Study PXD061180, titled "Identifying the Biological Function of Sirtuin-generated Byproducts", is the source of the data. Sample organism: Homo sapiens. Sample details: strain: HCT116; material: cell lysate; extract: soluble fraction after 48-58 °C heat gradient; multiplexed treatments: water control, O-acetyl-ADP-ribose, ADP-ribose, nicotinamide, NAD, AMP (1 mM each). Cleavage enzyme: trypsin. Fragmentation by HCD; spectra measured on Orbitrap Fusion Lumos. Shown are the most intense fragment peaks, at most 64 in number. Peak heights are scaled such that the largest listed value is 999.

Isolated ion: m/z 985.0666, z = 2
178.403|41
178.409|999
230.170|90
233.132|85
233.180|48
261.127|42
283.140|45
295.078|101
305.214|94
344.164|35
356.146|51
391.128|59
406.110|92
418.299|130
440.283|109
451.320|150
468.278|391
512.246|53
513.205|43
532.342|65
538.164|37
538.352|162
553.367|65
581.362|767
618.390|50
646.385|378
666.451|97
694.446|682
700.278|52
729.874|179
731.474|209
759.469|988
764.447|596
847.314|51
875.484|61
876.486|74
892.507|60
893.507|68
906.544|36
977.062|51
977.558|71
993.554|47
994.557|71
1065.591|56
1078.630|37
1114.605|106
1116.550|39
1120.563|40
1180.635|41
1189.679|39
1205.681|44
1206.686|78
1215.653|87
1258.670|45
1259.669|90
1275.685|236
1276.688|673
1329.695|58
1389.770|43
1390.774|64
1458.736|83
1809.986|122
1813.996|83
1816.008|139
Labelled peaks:
283.14 → internal-PNA
305.21 → tag ion
440.28 → a1
451.32 → y1
468.28 → b1
512.25 → internal-PNATQ
538.35 → y2
553.37 → a2
581.36 → b2
666.45 → a3
694.45 → b3
764.45 → y4
875.48 → y5-NH3
892.51 → y5
893.51 → y5 iso1
993.55 → y6
1205.68 → b8
1258.67 → y9-NH3
1275.69 → y9
Putative peptide: (tmtpro)-YLIPNATQPESK(tmtpro) (99%)
Modifications: a TMTpro tag on the N-terminus and a TMTpro tag on K12
Monoisotopic mass: 1968.1177 Da
Error: +0.5 ppm
Backbone bonds with an ion: 8 of 11
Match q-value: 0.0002
Source protein: 14-3-3 protein beta/alpha (YWHAB, P31946)
Organism: Homo sapiens
Observed mass: 1968.119 Da
Order not fixed by the main ion series: P4-A6, P9-E10